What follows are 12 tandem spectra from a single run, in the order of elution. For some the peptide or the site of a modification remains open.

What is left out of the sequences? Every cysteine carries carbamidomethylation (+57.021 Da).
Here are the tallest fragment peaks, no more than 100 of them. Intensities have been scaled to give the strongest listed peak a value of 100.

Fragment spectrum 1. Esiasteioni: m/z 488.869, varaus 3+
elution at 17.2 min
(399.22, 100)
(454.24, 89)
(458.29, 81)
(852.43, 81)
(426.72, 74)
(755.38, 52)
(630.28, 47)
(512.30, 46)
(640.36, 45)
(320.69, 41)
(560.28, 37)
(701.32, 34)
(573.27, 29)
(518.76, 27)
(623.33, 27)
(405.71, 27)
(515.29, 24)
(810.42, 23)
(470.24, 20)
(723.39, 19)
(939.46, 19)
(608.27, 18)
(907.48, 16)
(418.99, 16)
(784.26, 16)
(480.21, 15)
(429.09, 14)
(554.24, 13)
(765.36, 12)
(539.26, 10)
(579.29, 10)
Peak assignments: y5 (640.36); y5++ (320.69); y6 (755.38); y7 (852.43); y7++ (426.72); y8 (939.46); y8++ (470.24); y9++ (518.76); b3 (429.09); y5-NH3 (623.33); y10-H3PO4++ (560.28)
Best match: SCT[Phospho]PSPDQISHR - fairly confident; S[Phospho]CTPSPDQISHR - doubtful
PTMs: phosphorylation on T3
Explained intensity: 40%

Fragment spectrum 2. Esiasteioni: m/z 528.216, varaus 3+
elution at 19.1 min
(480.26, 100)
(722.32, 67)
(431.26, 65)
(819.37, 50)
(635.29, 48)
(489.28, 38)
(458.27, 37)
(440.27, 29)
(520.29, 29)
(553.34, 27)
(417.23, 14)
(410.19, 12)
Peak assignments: y3 (417.23); y5 (635.29); y6 (722.32); y7 (819.37); y7++ (410.19)
Best match: NSNS[Phospho]PPSPSSMNQR - tentative; NSNSPPS[Phospho]PSSMNQR - doubtful; NS[Phospho]NSPPSPSSMNQR - doubtful

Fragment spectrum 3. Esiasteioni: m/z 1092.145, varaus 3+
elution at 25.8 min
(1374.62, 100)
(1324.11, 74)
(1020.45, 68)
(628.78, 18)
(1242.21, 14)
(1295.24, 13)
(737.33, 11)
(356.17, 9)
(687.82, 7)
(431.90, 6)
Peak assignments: y8 (737.33); y11 (1020.45); y15 (1374.62); y15++ (687.82); y29++ (1324.11)
Best match: AGSSASS[Phospho]PPSASSSPHPSAAVPAADPADSASGSSNK - doubtful; AGSS[Phospho]ASSPPSASSSPHPSAAVPAADPADSASGSSNK - doubtful; AGS[Phospho]SASSPPSASSSPHPSAAVPAADPADSASGSSNK - doubtful; AGSSAS[Phospho]SPPSASSSPHPSAAVPAADPADSASGSSNK - doubtful

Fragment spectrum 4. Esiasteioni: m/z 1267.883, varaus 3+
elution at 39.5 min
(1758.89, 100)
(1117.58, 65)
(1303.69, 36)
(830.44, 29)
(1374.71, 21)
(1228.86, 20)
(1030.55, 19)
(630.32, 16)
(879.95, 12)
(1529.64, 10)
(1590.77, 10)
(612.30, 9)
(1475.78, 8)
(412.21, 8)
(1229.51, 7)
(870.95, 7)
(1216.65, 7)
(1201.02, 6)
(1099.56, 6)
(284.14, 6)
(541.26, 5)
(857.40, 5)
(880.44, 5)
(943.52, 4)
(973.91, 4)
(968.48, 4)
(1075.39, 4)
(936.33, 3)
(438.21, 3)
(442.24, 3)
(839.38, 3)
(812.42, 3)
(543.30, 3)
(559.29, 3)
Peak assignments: y4 (442.24); y5 (543.30); y6 (630.32); y8 (830.44); y9 (943.52); y10 (1030.55); y11 (1117.58); y11++ (559.29); y12 (1216.65); y13 (1303.69); y14 (1374.71); y15 (1475.78); y16 (1590.77); y18 (1758.89); y18++ (879.95); b4 (412.21); b5 (541.26); b6 (612.30); b9 (857.40); y8-H2O (812.42); y11-H2O (1099.56); y18-H2O++ (870.95); b9-H2O (839.38)
Best match: SPVQEASSATDTDTNS[Phospho]QEDPADTASVSSLSLSTGHTK - doubtful; SPVQEASSATDT[Phospho]DTNSQEDPADTASVSSLSLSTGHTK - doubtful; SPVQEASSATDTDT[Phospho]NSQEDPADTASVSSLSLSTGHTK - doubtful; SPVQEASS[Phospho]ATDTDTNSQEDPADTASVSSLSLSTGHTK - doubtful

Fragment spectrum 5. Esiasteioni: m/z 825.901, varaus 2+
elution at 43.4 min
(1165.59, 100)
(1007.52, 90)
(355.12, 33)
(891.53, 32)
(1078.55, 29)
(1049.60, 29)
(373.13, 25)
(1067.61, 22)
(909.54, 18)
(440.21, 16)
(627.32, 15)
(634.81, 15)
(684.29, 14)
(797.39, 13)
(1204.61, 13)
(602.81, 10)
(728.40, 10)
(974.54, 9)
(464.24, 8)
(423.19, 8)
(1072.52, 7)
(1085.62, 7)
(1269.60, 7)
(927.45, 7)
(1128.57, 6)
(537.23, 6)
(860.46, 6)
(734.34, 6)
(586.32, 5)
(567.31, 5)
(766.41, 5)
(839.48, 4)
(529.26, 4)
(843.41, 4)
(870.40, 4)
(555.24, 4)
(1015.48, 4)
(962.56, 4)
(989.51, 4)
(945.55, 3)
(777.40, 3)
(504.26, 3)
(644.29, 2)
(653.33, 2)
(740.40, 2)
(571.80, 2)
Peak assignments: y6 (684.29); y7 (797.39); y9 (1007.52); y9++ (504.26); y10 (1078.55); y11 (1165.59); b3 (373.13); b6 (644.29); y6-H3PO4 (586.32); y9-H3PO4 (909.54); y9-H2O (989.51); y11-H3PO4 (1067.61); b3-H2O (355.12); b5-H2O (555.24)
Best match: EENISAPLISSS[Phospho]PVK - leaning; EENISAPLISS[Phospho]SPVK - doubtful; EENISAPLIS[Phospho]SSPVK - doubtful

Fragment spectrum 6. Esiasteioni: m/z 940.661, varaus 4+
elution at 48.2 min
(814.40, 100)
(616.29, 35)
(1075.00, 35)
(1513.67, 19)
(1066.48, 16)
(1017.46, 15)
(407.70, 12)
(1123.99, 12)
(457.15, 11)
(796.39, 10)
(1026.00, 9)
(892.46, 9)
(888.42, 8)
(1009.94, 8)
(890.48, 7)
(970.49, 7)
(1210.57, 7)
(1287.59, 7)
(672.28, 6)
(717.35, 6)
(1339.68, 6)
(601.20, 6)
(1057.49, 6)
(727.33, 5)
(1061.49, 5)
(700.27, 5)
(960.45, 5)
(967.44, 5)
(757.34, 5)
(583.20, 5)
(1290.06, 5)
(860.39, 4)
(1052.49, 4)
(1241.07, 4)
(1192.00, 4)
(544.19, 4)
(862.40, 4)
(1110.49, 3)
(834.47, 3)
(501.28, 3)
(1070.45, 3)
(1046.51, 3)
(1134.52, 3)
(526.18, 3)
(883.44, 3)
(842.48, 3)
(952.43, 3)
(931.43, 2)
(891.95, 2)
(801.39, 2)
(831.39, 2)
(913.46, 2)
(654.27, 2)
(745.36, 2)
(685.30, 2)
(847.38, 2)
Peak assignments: y6 (616.29); y7 (717.35); y8 (814.40); y8++ (407.70); y9 (913.46); y10 (970.49); y13 (1287.59); y15 (1513.67); y15++ (757.34); b8 (862.40); b19++ (1123.99); y8-H2O (796.39); b9-H3PO4 (931.43); b19-H3PO4++ (1075.00); internal-PEDDS (544.19)
Best match: SKPSS[Phospho]PVVS[Phospho]EKEFNLDDNIPEDDSGVPTPEDAGK - doubtful; S[Phospho]KPSSPVVS[Phospho]EKEFNLDDNIPEDDSGVPTPEDAGK - doubtful; S[Phospho]KPSS[Phospho]PVVSEKEFNLDDNIPEDDSGVPTPEDAGK - doubtful; SKPS[Phospho]SPVVS[Phospho]EKEFNLDDNIPEDDSGVPTPEDAGK - doubtful

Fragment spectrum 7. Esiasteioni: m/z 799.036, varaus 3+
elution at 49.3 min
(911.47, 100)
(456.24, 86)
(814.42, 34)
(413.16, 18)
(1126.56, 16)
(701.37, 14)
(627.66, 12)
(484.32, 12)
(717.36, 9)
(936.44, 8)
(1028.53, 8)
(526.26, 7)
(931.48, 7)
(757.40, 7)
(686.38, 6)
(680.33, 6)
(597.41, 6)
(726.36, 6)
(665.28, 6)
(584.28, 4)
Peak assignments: y6 (717.36); y7 (814.42); y8 (911.47); y8++ (456.24); y11 (1126.56); b5-H2O (526.26)
Best match: DDLSLYGAS[Phospho]PGLGGTPPSQNNVR - tentative; DDLS[Phospho]LYGASPGLGGTPPSQNNVR - doubtful

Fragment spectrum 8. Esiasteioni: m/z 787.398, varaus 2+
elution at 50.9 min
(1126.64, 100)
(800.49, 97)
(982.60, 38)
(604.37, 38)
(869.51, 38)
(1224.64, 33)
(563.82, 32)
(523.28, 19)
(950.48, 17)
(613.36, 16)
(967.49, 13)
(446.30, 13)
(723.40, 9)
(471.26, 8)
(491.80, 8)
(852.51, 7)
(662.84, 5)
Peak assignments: y4 (446.30); y6 (604.37); y8 (800.49); y9 (967.49); y12 (1224.64); y9-H3PO4 (869.51); y10-H3PO4 (982.60); y10-H3PO4++ (491.80); y12-H3PO4 (1126.64); y12-H3PO4++ (563.82); y13-H3PO4++ (613.36)
Best match: YSVGSLS[Phospho]PVSASVLK - confident
PTMs: phosphorylation on S7
Explained intensity: 87%

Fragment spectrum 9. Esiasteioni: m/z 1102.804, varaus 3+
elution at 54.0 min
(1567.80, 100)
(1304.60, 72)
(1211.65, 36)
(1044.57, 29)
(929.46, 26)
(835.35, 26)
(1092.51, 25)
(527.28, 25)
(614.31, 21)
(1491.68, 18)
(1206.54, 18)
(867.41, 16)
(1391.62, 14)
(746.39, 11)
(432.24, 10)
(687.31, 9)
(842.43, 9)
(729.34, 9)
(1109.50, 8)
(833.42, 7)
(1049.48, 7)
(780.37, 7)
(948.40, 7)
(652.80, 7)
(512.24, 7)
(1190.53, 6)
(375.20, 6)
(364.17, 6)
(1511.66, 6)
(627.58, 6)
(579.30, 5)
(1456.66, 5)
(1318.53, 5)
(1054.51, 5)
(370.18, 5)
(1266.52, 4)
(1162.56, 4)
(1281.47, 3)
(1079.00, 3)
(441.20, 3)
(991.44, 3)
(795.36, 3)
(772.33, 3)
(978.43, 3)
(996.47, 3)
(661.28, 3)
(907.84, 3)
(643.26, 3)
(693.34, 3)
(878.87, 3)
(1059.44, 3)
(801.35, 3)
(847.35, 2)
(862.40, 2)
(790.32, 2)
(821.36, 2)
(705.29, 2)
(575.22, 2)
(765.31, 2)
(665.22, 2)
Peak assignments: y5 (527.28); y6 (614.31); y7 (729.34); y8 (842.43); y9 (929.46); y10 (1092.51); y12 (1304.60); y12++ (652.80); y15++ (835.35); y16++ (878.87); b11 (1206.54); y11-NH3 (1190.53); y13-H3PO4++ (687.31); b5-H2O (512.24)
Best match: ALSEEM[Oxidation]ADTLEEGSASPTS[Phospho]PDYSLDSPGPEK - tentative; ALSEEM[Oxidation]ADTLEEGSAS[Phospho]PTSPDYSLDSPGPEK - doubtful; ALSEEM[Oxidation]ADTLEEGSASPT[Phospho]SPDYSLDSPGPEK - doubtful

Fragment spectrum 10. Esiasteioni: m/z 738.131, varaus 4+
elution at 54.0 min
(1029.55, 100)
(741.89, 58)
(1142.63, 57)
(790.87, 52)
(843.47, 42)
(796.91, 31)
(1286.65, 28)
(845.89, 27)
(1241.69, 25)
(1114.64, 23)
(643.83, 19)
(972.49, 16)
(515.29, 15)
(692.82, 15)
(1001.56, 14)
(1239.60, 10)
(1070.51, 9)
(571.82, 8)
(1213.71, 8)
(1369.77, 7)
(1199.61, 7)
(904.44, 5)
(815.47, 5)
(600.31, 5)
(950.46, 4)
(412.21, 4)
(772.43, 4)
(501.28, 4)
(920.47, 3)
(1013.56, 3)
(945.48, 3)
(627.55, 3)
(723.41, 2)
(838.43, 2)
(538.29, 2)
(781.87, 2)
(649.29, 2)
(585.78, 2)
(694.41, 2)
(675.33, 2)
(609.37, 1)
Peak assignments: y12++ (649.29); y13++ (692.82); y15++ (790.87); y17++ (904.44); b5 (609.37); b6 (772.43); b7 (843.47); b8 (1029.55); b8++ (515.29); b9 (1142.63); b9++ (571.82); b10 (1241.69); b11 (1369.77); y6-H3PO4 (538.29); y7-H3PO4 (694.41); y9-H3PO4 (972.49); y12-H3PO4 (1199.61); y12-H3PO4++ (600.31); y13-H3PO4 (1286.65); y13-H3PO4++ (643.83); y15-H3PO4++ (741.89); y15-H2O++ (781.87); y16-H2O++ (845.89); b18-NH3++ (1013.56); a7 (815.47); a10 (1213.71); internal-QPVS (412.21)
Best match: LIRPEYAWIVQPVSGAVYDRPGAS[Phospho]PK - fairly confident
PTMs: phosphorylation on S24
Explained intensity: 82%

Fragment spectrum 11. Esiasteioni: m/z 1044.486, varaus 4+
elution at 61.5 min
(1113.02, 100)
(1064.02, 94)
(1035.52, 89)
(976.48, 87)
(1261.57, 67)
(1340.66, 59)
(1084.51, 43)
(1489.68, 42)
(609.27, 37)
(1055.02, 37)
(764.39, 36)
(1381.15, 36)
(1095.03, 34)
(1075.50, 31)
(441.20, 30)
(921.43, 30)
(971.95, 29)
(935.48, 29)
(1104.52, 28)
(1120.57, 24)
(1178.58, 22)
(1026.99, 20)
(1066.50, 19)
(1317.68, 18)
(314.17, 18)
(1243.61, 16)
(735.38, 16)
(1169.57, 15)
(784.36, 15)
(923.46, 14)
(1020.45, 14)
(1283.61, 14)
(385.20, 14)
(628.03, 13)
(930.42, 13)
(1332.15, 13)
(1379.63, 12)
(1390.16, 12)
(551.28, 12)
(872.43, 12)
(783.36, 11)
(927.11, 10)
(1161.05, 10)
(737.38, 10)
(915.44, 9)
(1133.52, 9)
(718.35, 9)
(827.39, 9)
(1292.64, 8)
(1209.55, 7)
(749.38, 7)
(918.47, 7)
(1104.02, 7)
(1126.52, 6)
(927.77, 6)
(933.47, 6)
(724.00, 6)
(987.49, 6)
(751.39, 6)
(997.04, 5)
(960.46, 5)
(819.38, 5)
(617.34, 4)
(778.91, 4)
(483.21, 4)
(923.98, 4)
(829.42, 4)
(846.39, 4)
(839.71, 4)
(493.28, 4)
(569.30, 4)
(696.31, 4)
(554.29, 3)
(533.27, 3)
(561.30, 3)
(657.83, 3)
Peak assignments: y5 (617.34); y6 (764.39); y8 (976.48); y14++ (827.39); y16++ (921.43); y17++ (971.95); y19++ (1084.51); y20++ (1113.02); y21++ (1169.57); y26+++ (960.46); b3 (314.17); b4 (385.20); b6 (569.30); b8 (737.38); b10 (935.48); y11-H3PO4++ (657.83); y16-H3PO4++ (872.43); y18-H2O++ (1026.99); y19-H3PO4++ (1035.52); y19-H2O++ (1075.50); y20-H3PO4++ (1064.02); y20-H2O++ (1104.02); y20-NH3++ (1104.52); y21-H3PO4++ (1120.57); y21-NH3++ (1161.05); y25-H3PO4++ (1340.66); y25-NH3++ (1381.15); b6-H2O (551.28); b14-H2O (1379.63); internal-PVED (441.20); internal-PVEDL (554.29)
Best match: LAEAPSPAPTPS[Phospho]PTPVEDLGPQTSTSPGRLS[Phospho]PDFAEELR - doubtful; LAEAPSPAPTPSPT[Phospho]PVEDLGPQTSTSPGRLS[Phospho]PDFAEELR - doubtful; LAEAPSPAPTPS[Phospho]PTPVEDLGPQTSTS[Phospho]PGRLSPDFAEELR - doubtful; LAEAPSPAPTPSPT[Phospho]PVEDLGPQTSTS[Phospho]PGRLSPDFAEELR - doubtful

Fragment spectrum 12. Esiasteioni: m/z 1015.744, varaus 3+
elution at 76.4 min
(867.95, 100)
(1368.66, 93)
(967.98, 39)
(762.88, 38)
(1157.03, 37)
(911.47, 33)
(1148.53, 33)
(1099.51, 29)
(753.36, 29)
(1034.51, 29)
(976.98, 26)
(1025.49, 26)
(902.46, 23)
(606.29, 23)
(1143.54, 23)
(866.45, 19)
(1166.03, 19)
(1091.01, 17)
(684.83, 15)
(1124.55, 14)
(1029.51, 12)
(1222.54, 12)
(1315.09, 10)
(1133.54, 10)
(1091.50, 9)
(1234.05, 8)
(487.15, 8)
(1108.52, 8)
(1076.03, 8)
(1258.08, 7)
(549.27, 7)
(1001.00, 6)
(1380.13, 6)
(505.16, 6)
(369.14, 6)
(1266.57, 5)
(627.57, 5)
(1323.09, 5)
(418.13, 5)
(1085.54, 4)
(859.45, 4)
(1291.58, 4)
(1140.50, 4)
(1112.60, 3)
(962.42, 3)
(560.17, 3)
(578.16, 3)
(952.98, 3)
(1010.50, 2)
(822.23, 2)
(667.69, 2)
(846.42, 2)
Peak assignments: y4 (549.27); y5 (606.29); y6 (753.36); y7 (866.45); y8 (1029.51); y9 (1143.54); y11 (1368.66); y11++ (684.83); y12++ (762.88); y14++ (867.95); b3 (418.13); b4 (505.16); y14-NH3++ (859.45); y15-H3PO4++ (902.46); y16-H3PO4++ (967.98); y17-H3PO4++ (1025.49); y18-H3PO4++ (1091.01); y19-H3PO4++ (1148.53); y22-H3PO4++ (1323.09); b4-H2O (487.15)
Best match: [Acetyl]-MEDSM[Oxidation]DMDMS[Phospho]PLRPQNYLFGCELK - confident
PTMs: acetylation on the N-terminus, oxidation on M5 and phosphorylation on S10
Explained intensity: 62%

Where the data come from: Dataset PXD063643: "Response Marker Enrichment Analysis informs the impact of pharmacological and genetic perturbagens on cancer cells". The biological material was derived from Homo sapiens. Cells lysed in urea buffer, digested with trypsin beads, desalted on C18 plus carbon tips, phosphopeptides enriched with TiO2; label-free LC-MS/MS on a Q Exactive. Conditions of this sample: strain: P31/FUJ; material: acute myeloid leukaemia cell line cells; health: acute myeloid leukaemia; treatment: cytarabine; dose: 2 µM; time: 6 h; extract: phosphopeptide enrichment (TiO2). The protease here was trypsin. Data were collected on Q Exactive.